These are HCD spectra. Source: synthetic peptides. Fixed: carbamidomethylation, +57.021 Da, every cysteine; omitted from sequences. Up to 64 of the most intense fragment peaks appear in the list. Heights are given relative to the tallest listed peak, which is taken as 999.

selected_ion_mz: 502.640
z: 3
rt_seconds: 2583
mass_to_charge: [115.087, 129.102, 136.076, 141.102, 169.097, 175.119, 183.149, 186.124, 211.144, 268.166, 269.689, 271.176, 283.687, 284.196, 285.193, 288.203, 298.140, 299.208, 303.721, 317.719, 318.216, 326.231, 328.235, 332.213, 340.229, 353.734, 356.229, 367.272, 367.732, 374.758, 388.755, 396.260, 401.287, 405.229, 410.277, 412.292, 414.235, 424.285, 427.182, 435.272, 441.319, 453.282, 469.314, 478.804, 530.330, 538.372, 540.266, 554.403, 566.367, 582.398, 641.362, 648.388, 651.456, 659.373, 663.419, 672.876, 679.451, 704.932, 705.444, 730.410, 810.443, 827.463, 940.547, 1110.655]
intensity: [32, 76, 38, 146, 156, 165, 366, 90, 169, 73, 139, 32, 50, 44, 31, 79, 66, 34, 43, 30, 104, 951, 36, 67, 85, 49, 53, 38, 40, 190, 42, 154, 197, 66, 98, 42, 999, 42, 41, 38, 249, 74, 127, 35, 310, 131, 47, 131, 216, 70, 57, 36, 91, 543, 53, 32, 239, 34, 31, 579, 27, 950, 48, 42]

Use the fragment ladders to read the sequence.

Neutral mass 1504.898 Da (precursor m/z 502.640, 3+).

y ions: C-terminus first, starting mass water plus a proton (19.018):
y1 175.119: +156.101 = R
y2 288.203: +113.084 = L/I
y3 401.287: +113.084 = L/I
y4 530.330: +129.043 = E
y5 659.373: +129.043 = E
y6 730.410: +71.037 = A
y7 827.463: +97.053 = P
y8 940.547: +113.084 = L/I
y10 1110.655: +170.108 = possibly A + V, or G + L/I (order not shown)
End of the y ladder to MH+: 395.25 = an open gap

The b series goes from the N-terminus, and its starting value is a proton (1.007):
b2 211.144: +210.137 = possibly L/I + P (order not shown)
b3 268.166: +57.022 = G
b4 396.260: +128.094 = K
b5 453.282: +57.022 = G
b6 566.367: +113.085 = L/I
b7 679.451: +113.084 = L/I

From these steps alone: [210.137]GKGLLPAEELLR. Each L may be isoleucine.

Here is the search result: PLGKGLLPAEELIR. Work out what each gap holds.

PL weighs 210.137, for the gap of 210.137.
The whole peptide comes to 1504.898 Da, against 1504.898 measured.

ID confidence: 99%
What each peak is: 141.102 int. PA-CO; 169.097 int. PA; 175.119 y1; 183.149 a2; 186.124 int. GK; 211.144 b2; 268.166 b3; 271.176 y2-NH3; 283.687 b6++; 284.196 int. GLL; 288.203 y2; 298.140 int. PAE; 299.208 int. LGK; 340.229 b7++; 356.229 int. LGKG; 388.755 b8++; 396.260 b4; 401.287 y3; 405.229 y7-H2O++; 412.292 int. KGLL; 414.235 y7++; 427.182 int. PAEE; 435.272 b5-H2O; 453.282 b5; 530.330 y4; 538.372 a6; 540.266 int. PAEEL; 566.367 b6; 641.362 y5-H2O; 648.388 y12++; 651.456 a7; 659.373 y5; 679.451 b7; 704.932 y13++; 730.410 y6; 810.443 y7-NH3; 827.463 y7; 940.547 y8; 1110.655 y10